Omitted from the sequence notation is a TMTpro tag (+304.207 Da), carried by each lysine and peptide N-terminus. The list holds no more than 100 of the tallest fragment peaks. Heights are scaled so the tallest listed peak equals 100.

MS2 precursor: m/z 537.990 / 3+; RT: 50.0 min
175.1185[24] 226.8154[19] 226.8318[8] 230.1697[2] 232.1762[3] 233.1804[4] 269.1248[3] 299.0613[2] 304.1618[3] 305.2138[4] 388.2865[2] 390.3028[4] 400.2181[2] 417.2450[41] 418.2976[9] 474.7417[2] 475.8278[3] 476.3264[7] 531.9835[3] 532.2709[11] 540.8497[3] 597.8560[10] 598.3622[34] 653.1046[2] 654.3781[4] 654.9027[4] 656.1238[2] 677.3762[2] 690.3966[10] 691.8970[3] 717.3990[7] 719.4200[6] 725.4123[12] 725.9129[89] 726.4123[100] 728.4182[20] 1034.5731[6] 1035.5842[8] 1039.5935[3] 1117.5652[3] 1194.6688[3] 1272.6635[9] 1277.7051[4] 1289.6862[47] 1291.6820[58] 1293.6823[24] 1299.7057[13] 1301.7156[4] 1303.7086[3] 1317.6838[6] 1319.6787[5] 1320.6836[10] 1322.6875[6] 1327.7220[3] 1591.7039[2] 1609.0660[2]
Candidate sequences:
#1 ITKEDIER (almost certain)
Molecular formula: C58[13C]14H124N14[15N]4O22; Theoretical neutral mass: 1610.9489 Da; Measured neutral mass: 1610.948 Da; Stretches of unproven order: T2-K3
Assignments:
175.1185	y(1)
304.1618	y(2)
417.2450	y(3)
532.2709	y(4)
1194.6688	y(7)
418.2976	b(1)
476.3264	b(3)++
540.8497	b(4)++
598.3622	b(5)++
654.9027	b(6)++
719.4200	b(7)++
400.2181	y(3)-NH3
390.3028	a(1)
531.9835	p-H2O+++
677.3762	int. KED
305.2138	whole tag

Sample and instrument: The protein sample was treated with trypsin for digestion. Note that the instrument was Orbitrap Fusion Lumos.